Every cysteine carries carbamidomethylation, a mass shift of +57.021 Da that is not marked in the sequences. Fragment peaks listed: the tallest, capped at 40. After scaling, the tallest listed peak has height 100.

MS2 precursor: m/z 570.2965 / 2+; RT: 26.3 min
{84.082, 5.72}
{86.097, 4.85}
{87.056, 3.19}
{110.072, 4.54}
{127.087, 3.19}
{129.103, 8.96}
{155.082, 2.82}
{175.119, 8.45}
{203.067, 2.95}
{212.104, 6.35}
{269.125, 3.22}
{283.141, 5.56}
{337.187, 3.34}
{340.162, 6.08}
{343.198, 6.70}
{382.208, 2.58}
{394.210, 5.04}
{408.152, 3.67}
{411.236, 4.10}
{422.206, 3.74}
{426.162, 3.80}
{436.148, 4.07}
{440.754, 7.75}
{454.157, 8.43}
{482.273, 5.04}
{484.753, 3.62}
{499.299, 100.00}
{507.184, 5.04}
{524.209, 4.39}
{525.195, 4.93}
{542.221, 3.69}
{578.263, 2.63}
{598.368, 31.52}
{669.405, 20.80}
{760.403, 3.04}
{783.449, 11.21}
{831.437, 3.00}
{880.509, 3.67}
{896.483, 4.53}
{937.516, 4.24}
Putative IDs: {"SDGPNAVPLNR": "99%"}
Calculated monoisotopic mass: 1138.5731 Da
Intensity explained: 77%
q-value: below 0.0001
Order not fixed by the main ion series: S1-D2, P8-N10
Identified fragments: 86.097: imm L/I | 87.056: imm N | 127.087: int GP-CO | 155.082: int GP | 175.119: y1 | 203.067: b2 | 212.104: int PN | 269.125: int GPN | 283.141: int PNA | 340.162: int GPNA | 382.208: int PNAV | 440.754: y8++ | 454.157: b5-NH3 | 482.273: y4-NH3 | 499.299: y4 | 524.209: b6-H2O | 525.195: b6-NH3 | 542.221: b6 | 598.368: y5 | 669.405: y6 | 783.449: y7 | 880.509: y8 | 937.516: y9

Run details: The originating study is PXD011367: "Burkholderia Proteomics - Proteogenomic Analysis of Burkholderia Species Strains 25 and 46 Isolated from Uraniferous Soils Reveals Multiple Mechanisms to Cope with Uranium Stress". The specimen is from Burkholderia sp. H5.7(2011). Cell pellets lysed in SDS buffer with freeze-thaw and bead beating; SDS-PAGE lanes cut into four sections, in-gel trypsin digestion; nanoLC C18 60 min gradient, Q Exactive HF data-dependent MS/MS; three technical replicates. Experimental condition: strain: SRS-46; genome: SAMN08567954; material: cells; treatment: uranyl nitrate; dose: 1000 µM uranium; time: 1 day; medium: 4 M medium with 0.04% yeast extract. Protein cleavage by trypsin.